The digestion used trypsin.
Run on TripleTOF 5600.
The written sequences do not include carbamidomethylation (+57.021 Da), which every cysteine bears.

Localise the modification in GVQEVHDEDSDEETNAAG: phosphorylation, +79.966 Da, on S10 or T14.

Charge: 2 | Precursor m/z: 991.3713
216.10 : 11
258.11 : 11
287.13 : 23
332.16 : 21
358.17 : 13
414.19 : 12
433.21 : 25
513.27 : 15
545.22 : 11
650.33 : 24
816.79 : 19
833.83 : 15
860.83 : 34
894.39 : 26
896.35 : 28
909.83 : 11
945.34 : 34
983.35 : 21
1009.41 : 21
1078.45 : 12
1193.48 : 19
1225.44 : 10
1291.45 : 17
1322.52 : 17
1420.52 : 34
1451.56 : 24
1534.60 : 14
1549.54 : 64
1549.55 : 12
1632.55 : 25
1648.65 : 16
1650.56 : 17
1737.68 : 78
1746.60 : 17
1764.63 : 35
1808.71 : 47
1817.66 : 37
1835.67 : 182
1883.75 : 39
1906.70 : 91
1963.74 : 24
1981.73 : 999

It is on S10, making the peptide GVQEVHDEDS(ph)DEETNAAG. Compatible with y5 at 433.21, b12 at 1420.52 and b13 at 1549.54: S10. Not compatible: T14.

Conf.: 99%
Identified fragments: int. TN at 216.10, int. QE at 258.11, int. TNA at 287.13, y4 at 332.16, b4 at 414.19, y5 at 433.21, b5 at 513.27, y6-NH3 at 545.22, b6 at 650.33, b14-H2O++ at 816.79, b15-H3PO4++ at 833.83, b8 at 894.39, b16-NH3++ at 909.83, b17-NH3++ at 945.34, b9 at 1009.41, b10-H3PO4 at 1078.45, b11-H3PO4 at 1193.48, b11 at 1291.45, b12-H3PO4 at 1322.52, b12 at 1420.52, b13-H3PO4 at 1451.56, b13 at 1549.54, b14-H2O at 1632.55, b14 at 1650.56, b16-H3PO4 at 1737.68, b15-H2O at 1746.60, b15 at 1764.63, b17-H3PO4 at 1808.71, b16-H2O at 1817.66, b16 at 1835.67, b17 at 1906.70, parent at 1981.73